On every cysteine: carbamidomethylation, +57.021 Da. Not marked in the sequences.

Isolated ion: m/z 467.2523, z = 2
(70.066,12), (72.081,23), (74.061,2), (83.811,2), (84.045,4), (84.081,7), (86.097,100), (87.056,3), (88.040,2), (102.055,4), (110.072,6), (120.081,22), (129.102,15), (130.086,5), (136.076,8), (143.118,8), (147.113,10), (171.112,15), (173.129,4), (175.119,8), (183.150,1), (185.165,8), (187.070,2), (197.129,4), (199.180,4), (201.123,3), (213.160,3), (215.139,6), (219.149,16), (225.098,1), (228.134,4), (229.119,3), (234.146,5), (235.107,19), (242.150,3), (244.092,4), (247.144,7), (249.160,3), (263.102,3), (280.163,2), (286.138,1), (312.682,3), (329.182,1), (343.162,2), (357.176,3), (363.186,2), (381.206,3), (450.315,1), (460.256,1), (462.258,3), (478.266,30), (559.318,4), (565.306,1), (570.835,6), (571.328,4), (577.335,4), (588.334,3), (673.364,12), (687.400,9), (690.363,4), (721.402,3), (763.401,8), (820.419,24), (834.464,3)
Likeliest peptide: LGGEVPFSK
Estimated confidence: 0.90
Chemical formula: C43H68N10O13 | Monoisotopic mass: 932.4967 Da | Mass error: -7.2 ppm | Bond coverage: 7 of 8 | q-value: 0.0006 | Neutral mass: 932.490 Da
Peak assignments:
(70.066,12) = imm(P), (72.081,23) = imm(V), (74.061,2) = unassigned, (83.811,2) = unassigned, (84.045,4) = imm(E-H2O), (84.081,7) = imm(K-NH3), (86.097,100) = imm(L/I), (87.056,3) = unassigned, (88.040,2) = unassigned, (102.055,4) = imm(E), (110.072,6) = unassigned, (120.081,22) = imm(F), (129.102,15) = y1-H2O+, (130.086,5) = y1-NH3+, (136.076,8) = unassigned, (143.118,8) = a2+, (147.113,10) = y1+, (171.112,15) = b2+, (173.129,4) = unassigned, (175.119,8) = unassigned, (183.150,1) = unassigned, (185.165,8) = unassigned, (187.070,2) = internal GE, (197.129,4) = internal VP, (199.180,4) = unassigned, (201.123,3) = internal EV-CO, (213.160,3) = unassigned, (215.139,6) = unassigned, (219.149,16) = unassigned, (225.098,1) = unassigned, (228.134,4) = b3+, (229.119,3) = internal EV, (234.146,5) = y2+, (235.107,19) = internal FS, (242.150,3) = unassigned, (244.092,4) = internal GGE, (247.144,7) = unassigned, (249.160,3) = unassigned, (263.102,3) = unassigned, (280.163,2) = y5-H2O++, (286.138,1) = internal GEV, (312.682,3) = unassigned, (329.182,1) = a4+, (343.162,2) = internal GGEV, (357.176,3) = b4+, (363.186,2) = unassigned, (381.206,3) = unassigned, (450.315,1) = unassigned, (460.256,1) = y4-H2O+, (462.258,3) = unassigned, (478.266,30) = y4+, (559.318,4) = y5-H2O+, (565.306,1) = unassigned, (570.835,6) = unassigned, (571.328,4) = unassigned, (577.335,4) = y5+, (588.334,3) = unassigned, (673.364,12) = unassigned, (687.400,9) = unassigned, (690.363,4) = unassigned, (721.402,3) = unassigned, (763.401,8) = y7+, (820.419,24) = y8+, (834.464,3) = unassigned

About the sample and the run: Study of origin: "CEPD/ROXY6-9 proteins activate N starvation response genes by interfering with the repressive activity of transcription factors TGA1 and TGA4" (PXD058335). The analysed material came from Arabidopsis thaliana. Experimental condition: strain: Col-0; material: root; treatment: biotin 150 µM, 1 h; extract: streptavidin pull-down of biotinylated proteins. Proteins were digested with trypsin. The peptides were measured on Q Exactive HF. Fragments with a clear isotope pattern were recalculated as singly charged ions.